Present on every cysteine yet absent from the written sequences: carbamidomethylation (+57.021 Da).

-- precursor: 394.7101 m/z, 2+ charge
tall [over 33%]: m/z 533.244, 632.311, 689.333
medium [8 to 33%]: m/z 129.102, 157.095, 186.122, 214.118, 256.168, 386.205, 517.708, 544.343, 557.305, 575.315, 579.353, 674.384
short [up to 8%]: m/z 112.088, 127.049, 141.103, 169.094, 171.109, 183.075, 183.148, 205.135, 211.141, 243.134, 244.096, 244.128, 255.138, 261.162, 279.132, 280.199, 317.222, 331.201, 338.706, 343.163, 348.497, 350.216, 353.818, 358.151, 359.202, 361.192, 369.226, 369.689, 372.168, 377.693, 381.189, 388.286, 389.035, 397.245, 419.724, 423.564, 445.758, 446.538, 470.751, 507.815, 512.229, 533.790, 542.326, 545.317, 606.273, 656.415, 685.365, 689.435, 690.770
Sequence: VNEEVAK, 80% / anything else, 20%
Neutral mass: 787.406 Da
Assigned peaks: y1-H2O 129.102; a2 186.122; b2 214.118; y3 317.222; b3 343.163; precursor-NH3++ 386.205; y5 575.315; y6 689.333

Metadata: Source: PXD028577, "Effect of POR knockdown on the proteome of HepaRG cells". The biological material was derived from Homo sapiens. Sample details: strain: HepaRG; material: differentiated HepaRG cells. Protein cleavage by trypsin. The data come from 6550 iFunnel Q-TOF LC/MS.